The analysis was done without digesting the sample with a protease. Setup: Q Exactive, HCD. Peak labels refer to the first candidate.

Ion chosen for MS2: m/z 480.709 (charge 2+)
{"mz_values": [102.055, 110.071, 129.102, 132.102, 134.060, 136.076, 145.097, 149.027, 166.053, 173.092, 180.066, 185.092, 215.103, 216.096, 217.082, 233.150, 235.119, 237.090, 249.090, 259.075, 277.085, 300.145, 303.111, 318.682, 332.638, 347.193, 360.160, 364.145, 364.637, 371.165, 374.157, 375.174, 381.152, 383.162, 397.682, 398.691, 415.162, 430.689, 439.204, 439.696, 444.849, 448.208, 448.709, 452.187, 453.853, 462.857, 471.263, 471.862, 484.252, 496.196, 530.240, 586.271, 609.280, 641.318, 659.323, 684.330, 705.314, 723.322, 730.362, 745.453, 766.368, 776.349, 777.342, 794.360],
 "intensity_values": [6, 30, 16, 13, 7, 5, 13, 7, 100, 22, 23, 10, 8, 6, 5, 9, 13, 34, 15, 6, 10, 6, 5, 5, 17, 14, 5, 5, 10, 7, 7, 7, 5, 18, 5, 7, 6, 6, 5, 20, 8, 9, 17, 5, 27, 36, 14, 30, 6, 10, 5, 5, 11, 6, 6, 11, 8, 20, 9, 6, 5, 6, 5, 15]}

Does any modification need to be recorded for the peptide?
Yes. Present: oxidation on M1.

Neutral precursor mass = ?
It is 959.403 Da, since (m/z − 1.00728) × 2 gives that value.

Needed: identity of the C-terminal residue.
That is leucine or isoleucine (L/I).

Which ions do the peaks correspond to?
132.10 (y1+ +L), 233.15 (y2+ +T), 347.19 (y3+ +N), 484.25 (y4+ +H), 684.33 (y6+ +AE), 277.09 (b2+ +M(ox)E), 364.64 (b6++), 415.16 (b7++ +T), 259.08 (b2-H2O+), 249.09 (a2+), 448.71 (precursor-CH4SO++), 102.06 (E immonium), 110.07 (H immonium)

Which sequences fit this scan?
M(ox)EAEHNTL
Est. probability: 0.99

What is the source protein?
Golgin subfamily B member 1 (GOLGB1, Q14789), residues 299 to 306.